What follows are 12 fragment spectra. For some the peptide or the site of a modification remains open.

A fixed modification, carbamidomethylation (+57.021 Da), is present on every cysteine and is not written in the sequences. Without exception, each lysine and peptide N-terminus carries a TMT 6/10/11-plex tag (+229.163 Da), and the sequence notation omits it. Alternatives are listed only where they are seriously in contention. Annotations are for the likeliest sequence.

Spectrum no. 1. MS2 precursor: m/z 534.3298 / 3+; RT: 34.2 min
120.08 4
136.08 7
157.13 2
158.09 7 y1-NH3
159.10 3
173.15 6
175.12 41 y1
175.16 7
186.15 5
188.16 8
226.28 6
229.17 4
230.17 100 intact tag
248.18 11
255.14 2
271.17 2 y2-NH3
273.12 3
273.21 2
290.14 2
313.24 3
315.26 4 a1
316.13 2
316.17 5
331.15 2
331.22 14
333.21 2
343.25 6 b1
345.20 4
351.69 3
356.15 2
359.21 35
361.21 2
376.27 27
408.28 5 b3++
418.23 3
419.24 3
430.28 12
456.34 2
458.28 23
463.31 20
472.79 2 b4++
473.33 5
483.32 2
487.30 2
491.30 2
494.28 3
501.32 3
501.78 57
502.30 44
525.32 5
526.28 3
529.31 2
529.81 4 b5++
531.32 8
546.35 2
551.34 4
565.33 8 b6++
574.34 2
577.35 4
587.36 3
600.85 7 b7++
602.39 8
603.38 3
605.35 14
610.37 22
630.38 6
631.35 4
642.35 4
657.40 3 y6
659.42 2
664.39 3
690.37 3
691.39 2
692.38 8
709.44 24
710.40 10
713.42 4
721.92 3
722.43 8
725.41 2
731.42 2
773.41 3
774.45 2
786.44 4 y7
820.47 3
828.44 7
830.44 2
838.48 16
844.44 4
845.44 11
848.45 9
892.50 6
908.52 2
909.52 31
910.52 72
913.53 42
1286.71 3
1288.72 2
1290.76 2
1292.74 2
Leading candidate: LKDENAALIR, favoured, 80% / LDKENAALIR, outside chance, 10%

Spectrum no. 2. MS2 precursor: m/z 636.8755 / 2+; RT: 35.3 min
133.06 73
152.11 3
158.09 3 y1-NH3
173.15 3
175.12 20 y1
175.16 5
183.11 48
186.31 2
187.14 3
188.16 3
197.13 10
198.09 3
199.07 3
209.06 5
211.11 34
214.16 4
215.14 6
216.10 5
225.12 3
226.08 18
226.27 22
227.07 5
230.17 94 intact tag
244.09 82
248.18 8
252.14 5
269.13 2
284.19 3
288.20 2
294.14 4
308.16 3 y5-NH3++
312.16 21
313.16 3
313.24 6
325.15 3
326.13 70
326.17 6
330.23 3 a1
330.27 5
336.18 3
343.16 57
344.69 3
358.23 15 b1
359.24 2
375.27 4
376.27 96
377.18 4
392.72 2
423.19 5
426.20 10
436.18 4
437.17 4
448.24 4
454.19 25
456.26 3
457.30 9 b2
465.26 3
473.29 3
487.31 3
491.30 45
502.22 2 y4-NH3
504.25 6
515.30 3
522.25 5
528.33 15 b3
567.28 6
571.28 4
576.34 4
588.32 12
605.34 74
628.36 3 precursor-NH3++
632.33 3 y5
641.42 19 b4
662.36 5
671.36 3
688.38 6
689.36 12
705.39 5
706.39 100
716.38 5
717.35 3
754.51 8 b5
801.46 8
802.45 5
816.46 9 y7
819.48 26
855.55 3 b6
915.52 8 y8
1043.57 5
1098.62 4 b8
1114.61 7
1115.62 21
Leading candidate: QVALLTNER, probable, 90%
Share of listed intensity explained: 17%
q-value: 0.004
Protein match: Origin recognition complex subunit 3 (ORC3, Q9UBD5)
Protein positions: 384-392

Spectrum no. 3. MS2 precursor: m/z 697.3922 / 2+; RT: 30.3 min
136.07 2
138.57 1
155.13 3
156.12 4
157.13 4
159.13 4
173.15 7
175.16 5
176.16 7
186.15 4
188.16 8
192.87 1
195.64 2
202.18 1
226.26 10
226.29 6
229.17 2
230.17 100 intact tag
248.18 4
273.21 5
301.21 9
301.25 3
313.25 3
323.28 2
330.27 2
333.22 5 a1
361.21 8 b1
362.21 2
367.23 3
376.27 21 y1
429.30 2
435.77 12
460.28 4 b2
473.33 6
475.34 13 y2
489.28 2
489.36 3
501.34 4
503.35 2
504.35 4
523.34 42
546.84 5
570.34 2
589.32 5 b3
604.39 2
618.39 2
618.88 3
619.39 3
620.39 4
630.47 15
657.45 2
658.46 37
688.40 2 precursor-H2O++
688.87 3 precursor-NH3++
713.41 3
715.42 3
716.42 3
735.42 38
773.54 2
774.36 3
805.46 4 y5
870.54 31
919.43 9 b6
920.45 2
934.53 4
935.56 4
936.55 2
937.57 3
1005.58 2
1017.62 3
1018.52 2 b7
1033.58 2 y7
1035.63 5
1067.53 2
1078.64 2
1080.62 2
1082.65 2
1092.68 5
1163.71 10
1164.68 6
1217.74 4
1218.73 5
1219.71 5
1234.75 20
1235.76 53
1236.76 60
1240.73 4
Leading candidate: MVESQDVK, probable, 90%
Share of listed intensity explained: 25%
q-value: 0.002
Protein match: Bone morphogenetic protein receptor type-1A (BMPR1A, P36894)
Protein positions: 524-531

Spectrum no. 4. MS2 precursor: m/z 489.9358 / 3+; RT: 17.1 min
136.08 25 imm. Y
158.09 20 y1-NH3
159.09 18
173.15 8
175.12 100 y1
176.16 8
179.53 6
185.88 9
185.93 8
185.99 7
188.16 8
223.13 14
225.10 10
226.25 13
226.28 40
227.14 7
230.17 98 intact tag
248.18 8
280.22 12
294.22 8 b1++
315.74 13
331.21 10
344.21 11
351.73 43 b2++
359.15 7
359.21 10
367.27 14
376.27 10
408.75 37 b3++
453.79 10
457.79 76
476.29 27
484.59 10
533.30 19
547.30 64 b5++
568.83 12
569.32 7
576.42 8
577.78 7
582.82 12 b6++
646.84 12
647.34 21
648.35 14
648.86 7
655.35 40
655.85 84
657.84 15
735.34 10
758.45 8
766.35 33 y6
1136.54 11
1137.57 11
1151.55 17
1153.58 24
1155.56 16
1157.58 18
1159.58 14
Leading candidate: KDNYNAER, secure, 98%
Share of listed intensity explained: 37%
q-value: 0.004
Protein match: Rab-3A-interacting protein (RAB3IP, Q96QF0)
Protein positions: 125-132

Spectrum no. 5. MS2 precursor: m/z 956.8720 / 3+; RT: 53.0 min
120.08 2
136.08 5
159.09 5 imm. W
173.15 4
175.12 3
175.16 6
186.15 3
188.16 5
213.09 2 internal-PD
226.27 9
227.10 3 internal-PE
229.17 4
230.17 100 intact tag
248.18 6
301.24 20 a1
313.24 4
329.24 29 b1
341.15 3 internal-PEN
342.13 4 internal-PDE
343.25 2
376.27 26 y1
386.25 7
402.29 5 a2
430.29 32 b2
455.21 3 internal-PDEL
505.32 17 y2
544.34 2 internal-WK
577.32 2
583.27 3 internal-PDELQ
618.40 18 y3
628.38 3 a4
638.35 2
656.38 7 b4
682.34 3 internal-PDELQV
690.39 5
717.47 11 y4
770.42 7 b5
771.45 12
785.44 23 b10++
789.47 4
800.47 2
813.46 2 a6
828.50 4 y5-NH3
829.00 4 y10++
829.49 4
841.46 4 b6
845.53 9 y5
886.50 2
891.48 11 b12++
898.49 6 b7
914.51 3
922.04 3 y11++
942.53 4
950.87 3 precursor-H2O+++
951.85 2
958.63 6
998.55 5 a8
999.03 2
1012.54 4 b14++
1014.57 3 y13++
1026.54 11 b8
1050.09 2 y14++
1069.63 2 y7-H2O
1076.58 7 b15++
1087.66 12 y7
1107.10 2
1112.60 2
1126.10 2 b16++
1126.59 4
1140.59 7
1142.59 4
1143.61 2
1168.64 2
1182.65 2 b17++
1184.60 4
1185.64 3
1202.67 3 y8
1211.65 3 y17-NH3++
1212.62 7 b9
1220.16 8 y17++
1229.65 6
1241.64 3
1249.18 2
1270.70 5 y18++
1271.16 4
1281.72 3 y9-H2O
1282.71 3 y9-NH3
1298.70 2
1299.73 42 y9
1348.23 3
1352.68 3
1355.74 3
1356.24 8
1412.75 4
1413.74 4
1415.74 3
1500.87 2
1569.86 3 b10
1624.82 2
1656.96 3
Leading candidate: VTPENAGQWKPDELQVLEK, secure, 99%
Share of listed intensity explained: 73%
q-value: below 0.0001
Protein match: Mediator of RNA polymerase II transcription subunit 14 (MED14, O60244)
Protein positions: 1265-1283

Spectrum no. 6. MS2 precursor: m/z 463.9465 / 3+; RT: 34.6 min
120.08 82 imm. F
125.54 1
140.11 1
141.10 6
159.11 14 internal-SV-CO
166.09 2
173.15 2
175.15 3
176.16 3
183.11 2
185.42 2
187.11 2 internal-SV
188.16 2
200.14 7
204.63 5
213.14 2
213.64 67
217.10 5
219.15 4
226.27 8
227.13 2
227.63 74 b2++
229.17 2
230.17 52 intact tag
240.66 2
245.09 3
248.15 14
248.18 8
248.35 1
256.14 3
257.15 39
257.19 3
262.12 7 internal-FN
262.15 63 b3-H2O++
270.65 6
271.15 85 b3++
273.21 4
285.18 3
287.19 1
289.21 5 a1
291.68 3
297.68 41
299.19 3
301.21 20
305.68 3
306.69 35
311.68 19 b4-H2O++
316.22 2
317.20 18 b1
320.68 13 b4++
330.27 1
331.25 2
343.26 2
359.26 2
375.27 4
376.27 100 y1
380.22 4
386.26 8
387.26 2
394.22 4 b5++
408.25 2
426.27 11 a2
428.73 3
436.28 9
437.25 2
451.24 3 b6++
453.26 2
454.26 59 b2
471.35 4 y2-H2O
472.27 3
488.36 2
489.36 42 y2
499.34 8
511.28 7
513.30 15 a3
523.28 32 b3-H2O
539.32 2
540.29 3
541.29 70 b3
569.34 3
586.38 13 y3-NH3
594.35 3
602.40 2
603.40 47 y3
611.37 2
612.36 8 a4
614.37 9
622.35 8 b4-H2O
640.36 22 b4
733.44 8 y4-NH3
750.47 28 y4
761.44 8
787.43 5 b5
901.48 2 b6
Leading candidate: SHSVFNIK, secure, 99%
Share of listed intensity explained: 69%
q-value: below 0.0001
Protein match: Kinesin-like protein KIF23 (KIF23, Q02241)
Protein positions: 301-308

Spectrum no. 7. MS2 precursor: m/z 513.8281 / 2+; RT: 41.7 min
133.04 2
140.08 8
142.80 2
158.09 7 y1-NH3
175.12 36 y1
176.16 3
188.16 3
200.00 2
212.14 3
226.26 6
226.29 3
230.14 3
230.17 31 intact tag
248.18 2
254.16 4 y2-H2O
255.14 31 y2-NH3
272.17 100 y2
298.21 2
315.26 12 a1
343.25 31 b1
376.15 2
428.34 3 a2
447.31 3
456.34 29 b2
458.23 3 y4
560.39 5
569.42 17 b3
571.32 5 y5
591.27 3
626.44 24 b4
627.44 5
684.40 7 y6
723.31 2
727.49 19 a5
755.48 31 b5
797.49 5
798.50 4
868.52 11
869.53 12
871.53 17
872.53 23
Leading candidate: LLIGEPR, secure, 99%
Share of listed intensity explained: 75%
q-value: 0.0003
Protein match: Cleavage stimulation factor subunit 2 tau variant (CSTF2T, Q9H0L4)
Protein positions: 390-396

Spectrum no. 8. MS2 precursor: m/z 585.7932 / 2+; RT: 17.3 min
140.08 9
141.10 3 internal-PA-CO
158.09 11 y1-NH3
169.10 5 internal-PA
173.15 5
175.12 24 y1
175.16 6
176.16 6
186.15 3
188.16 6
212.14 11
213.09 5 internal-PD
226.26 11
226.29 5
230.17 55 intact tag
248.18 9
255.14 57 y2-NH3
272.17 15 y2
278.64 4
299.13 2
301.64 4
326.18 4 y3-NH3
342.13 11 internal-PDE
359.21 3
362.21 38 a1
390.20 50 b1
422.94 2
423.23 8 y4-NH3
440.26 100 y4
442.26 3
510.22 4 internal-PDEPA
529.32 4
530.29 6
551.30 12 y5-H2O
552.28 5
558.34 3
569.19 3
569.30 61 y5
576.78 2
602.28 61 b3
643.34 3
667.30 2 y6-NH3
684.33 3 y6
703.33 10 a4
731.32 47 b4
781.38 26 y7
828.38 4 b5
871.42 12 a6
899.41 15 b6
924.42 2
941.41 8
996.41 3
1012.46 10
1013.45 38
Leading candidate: CPDEPAPR, secure, 99%
Share of listed intensity explained: 79%
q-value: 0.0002
Protein match: CCN family member 2 (CCN2, P29279)
Protein positions: 35-42

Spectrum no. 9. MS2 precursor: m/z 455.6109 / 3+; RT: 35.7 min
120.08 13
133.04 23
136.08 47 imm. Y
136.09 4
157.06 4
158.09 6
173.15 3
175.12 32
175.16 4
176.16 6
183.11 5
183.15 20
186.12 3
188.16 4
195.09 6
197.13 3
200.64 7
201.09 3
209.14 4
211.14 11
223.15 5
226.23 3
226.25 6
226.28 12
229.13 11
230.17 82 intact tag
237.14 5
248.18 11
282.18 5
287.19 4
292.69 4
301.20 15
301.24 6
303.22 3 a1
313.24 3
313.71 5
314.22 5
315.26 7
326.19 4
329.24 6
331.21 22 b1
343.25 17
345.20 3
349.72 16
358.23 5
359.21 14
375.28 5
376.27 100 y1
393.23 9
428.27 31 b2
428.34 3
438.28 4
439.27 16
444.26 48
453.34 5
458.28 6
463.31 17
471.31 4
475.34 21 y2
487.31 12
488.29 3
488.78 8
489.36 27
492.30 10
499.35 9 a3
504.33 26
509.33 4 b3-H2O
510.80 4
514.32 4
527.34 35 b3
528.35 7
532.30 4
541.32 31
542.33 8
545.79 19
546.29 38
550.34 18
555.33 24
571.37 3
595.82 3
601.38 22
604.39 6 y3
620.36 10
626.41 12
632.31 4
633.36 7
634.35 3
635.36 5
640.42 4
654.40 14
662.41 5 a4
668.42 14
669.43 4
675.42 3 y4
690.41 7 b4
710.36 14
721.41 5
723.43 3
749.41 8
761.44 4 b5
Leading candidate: TPVYAEVK, secure, 99%
Share of listed intensity explained: 31%
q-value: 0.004

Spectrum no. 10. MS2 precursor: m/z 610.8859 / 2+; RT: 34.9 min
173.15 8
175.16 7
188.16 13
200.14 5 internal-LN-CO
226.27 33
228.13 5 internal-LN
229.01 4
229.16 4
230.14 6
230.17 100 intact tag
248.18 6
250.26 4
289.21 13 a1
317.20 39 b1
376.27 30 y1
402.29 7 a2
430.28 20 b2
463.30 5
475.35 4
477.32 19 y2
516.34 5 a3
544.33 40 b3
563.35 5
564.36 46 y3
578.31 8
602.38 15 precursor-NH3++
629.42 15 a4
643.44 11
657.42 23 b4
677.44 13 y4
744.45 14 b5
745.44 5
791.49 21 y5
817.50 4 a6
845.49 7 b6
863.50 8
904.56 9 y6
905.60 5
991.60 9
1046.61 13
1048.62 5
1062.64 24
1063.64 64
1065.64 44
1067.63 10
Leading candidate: SLNISTK, secure, 99%
Share of listed intensity explained: 60%
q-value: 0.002

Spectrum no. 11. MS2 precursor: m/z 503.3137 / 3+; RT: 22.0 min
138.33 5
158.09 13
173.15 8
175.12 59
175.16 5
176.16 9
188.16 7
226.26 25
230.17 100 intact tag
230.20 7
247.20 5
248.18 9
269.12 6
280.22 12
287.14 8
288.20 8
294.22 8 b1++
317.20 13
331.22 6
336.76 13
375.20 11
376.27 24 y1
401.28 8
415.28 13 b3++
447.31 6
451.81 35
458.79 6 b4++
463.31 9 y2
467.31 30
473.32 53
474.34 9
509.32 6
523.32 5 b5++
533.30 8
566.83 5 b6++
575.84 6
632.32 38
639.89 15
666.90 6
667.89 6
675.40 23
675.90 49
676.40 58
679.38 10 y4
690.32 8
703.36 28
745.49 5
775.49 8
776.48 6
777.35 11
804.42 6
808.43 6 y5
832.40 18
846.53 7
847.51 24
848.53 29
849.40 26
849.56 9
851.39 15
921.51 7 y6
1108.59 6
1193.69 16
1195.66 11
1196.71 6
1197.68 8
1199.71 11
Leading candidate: KIESESK, probable, 90%
Share of listed intensity explained: 19%
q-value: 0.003
Protein match: Adenomatous polyposis coli protein (APC, P25054)
Protein positions: 2180-2186

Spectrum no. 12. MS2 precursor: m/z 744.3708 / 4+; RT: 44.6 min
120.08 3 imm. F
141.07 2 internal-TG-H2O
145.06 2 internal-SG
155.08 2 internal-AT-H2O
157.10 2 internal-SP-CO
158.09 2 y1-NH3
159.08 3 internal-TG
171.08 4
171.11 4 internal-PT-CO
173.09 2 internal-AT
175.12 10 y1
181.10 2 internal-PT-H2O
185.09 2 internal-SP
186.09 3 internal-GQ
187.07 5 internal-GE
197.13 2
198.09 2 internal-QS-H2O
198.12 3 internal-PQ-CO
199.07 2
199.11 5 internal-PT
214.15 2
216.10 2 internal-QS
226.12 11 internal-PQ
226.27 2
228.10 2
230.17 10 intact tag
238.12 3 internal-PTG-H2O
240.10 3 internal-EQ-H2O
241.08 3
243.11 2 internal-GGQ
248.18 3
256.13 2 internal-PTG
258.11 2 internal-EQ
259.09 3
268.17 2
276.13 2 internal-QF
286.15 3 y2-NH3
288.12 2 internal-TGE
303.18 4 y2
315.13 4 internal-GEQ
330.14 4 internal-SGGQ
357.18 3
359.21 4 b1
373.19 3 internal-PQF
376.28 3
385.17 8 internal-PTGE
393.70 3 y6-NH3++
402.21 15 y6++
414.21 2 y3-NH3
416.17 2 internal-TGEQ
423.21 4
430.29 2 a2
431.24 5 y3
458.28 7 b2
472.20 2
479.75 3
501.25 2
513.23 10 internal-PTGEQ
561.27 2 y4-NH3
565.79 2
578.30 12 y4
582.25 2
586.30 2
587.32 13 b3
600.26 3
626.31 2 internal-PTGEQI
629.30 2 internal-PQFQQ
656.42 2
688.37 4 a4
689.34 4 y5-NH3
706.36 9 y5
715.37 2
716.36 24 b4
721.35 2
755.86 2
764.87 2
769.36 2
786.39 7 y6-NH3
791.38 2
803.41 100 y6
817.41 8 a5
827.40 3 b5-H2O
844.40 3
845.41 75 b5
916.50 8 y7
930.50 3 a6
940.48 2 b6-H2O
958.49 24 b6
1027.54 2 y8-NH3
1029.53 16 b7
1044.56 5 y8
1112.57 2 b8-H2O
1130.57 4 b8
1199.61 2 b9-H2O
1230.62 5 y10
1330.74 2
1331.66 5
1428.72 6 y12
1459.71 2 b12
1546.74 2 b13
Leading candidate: EVEEELATSGGQSPTGEQIPQFQQR, secure, 99%
Share of listed intensity explained: 87%
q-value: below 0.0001
Protein match: Microtubule-actin cross-linking factor 1, isoforms 6/7 (MACF1, O94854)
Protein positions: 1707-1731

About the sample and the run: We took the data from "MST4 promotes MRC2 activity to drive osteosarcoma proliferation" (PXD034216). Material from Homo sapiens was analysed. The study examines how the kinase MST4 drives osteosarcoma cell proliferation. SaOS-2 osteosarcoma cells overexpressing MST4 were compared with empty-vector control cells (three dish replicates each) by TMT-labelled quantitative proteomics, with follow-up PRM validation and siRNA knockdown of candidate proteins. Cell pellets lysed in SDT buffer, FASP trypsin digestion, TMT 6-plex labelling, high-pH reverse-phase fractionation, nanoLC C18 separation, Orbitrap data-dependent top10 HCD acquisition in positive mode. Experimental condition: strain: SaOS-2; material: osteosarcoma cells; tmt mix: MST4 overexpression and empty vector control, three replicates each. Enzyme used for proteolysis: trypsin. Acquired on Orbitrap Fusion with HCD.